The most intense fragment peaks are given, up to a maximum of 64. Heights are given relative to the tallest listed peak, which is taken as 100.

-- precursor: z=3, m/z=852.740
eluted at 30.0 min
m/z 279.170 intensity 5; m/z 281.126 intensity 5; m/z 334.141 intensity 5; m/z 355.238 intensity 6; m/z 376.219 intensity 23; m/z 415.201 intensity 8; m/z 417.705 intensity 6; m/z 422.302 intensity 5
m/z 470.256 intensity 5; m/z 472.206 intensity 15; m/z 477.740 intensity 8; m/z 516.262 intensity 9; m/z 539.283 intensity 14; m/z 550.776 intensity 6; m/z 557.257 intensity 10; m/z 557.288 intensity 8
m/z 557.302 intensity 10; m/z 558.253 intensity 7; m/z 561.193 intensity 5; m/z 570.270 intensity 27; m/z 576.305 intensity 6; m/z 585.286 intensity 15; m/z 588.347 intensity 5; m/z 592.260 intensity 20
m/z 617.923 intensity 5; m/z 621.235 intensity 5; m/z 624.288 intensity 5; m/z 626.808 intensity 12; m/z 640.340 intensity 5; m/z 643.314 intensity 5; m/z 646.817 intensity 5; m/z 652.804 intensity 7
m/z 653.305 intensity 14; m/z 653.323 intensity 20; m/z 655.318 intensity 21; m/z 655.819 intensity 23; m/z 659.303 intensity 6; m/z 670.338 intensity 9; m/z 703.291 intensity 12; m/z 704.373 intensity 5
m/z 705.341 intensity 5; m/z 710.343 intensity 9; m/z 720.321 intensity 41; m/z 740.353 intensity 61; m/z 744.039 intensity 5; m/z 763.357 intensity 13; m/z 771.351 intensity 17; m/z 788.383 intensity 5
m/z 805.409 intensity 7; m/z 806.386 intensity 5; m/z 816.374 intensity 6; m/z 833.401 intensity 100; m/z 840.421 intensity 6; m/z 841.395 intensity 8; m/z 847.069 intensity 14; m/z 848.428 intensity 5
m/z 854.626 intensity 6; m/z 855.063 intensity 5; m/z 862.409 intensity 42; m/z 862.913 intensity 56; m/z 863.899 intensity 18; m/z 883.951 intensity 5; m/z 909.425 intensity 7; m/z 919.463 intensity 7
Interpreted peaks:
m/z 833.401: b7+
m/z 740.353: y6+
m/z 862.913: y16++ isotope
m/z 862.409: y16++
m/z 720.321: b6+
m/z 570.270: y10++
m/z 376.219: y3+
m/z 655.819: y12++ isotope
m/z 655.318: y12++
m/z 653.323: y5+
m/z 472.206: internal PTSEG
m/z 585.286: internal PTSEGI
m/z 847.069: prec-NH3+++
m/z 539.283: y4+
m/z 763.357: y14++
m/z 626.808: y11++
m/z 703.291: b6-NH3+
m/z 557.257: b5+
m/z 805.409: a7+
m/z 816.374: b7-NH3+
m/z 646.817: y12-NH3++
ID: LQEGEYIPTSEGIGENVSNYTQK (confidence 99%)
Modifications: none; Elemental formula: C110H170N28O42; Backbone bonds with an ion: 11 of 22; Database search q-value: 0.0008; Source protein: Seed biotin-containing protein SBP65 (LOC101504303, A0A1S2XET4); Peptide ends: one end was not made by the enzyme; Residues whose order the peaks leave open: L1-E5, P8-T9, S10-E11, G14-V17, T21-K23

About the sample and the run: Measured on timsTOF Pro.